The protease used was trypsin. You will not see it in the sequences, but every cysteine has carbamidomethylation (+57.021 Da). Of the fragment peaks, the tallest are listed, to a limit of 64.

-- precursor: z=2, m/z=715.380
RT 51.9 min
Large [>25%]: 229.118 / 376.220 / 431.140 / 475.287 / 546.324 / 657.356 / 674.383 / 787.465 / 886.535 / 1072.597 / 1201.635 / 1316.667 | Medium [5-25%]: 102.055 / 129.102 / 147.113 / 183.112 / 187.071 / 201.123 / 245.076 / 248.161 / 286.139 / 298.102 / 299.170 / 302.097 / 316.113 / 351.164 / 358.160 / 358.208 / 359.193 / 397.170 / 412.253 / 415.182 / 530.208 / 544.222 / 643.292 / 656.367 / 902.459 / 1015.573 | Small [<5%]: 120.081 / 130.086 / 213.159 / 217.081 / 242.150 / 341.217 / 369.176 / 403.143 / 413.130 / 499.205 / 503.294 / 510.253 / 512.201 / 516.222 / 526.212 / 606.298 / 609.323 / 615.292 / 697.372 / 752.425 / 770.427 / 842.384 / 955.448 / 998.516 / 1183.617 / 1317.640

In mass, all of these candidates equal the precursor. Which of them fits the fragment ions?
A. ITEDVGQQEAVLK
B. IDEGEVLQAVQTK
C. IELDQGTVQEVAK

Option B.

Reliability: 0.99
Annotated peaks: y7 at 787.465; b2 at 229.118; y8 at 886.535; y10 at 1072.597; y5 at 546.324; y6 at 674.383; y11 at 1201.635; y4 at 475.287; internal DEGE at 431.140; y12 at 1316.667; y6-17 at 657.356; y3 at 376.220; a2 at 201.123; internal DE at 245.076; y3-17 at 359.193; y2 at 248.161; y9 at 1015.573; internal DEG at 302.097; y3-18 at 358.208; internal EGE at 316.113; b3 at 358.160; b4 at 415.182; b5 at 544.222; b4-18 at 397.170; b6 at 643.292; internal EGE-18 at 298.102; y6-18 at 656.367; internal EG at 187.071; y1-18 at 129.102; internal GEV at 286.139; y1 at 147.113; imm(E) at 102.055; internal QAV at 299.170; internal VLQA at 412.253; b5-18 at 526.212; y1-17 at 130.086; internal DE-28 at 217.081; internal VLQ at 341.217; internal VL at 213.159; internal LQ at 242.150